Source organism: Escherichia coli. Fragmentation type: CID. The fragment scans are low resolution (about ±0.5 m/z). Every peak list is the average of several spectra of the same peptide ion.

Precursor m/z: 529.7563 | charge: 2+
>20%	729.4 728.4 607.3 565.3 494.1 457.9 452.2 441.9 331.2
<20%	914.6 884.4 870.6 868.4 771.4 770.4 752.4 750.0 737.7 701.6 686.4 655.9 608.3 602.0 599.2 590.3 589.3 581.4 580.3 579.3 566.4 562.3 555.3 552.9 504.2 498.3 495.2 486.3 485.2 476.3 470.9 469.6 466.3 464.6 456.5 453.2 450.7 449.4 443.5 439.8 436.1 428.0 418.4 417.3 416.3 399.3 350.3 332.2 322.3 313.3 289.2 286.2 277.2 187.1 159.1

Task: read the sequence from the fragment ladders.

A neutral mass of 1057.498 Da follows from the precursor at m/z 529.7563 with charge 2+.

y series read C-terminus first; origin at water plus a proton (19.018):
y2 289.2: +270.2 = possibly N + R (order not shown)
y3 452.2: +163.0 = Y
y4 565.3: +113.1 = L/I
y5 728.4: +163.1 = Y
y6 914.6: +186.2 = W
Last y ion to MH+: 143.9 = possibly G + S (order not shown)

b series, read from the N-terminus, starting from a proton (1.007):
b? 331.2: +330.2 = a gap that this step does not resolve
b? 494.1: +162.9 = Y
b? 607.3: +113.2 = L/I
b? 770.4: +163.1 = Y
b? 884.4: +114.0 = N
MH+ minus water minus the last b ion: 156.1 = R

Sequence with mass gaps: (143.9 Da)WYLYNR. L is written for L/I.

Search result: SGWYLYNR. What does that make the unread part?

SG accounts for the 143.9 gap (calc. 144.053).
The peptide's calculated mass is 1057.498 Da.

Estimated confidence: 0.99
Peak annotations:
* 159.1 = immonium W
* 289.2 = y2
* 331.2 = b3
* 452.2 = y3
* 453.2 = y3 isotope
* 457.9 = y6^2
* 466.3 = a4
* 476.3 = b4-H2O
* 486.3 = y7^2
* 494.1 = b4
* 495.2 = b4 isotope
* 565.3 = y4
* 566.4 = y4 isotope
* 579.3 = a5
* 589.3 = b5-H2O
* 590.3 = b5-H2O isotope
* 607.3 = b5
* 608.3 = b5 isotope
* 728.4 = y5
* 729.4 = y5 isotope
* 752.4 = b6-H2O
* 770.4 = b6
* 771.4 = b6 isotope
* 884.4 = b7
* 914.6 = y6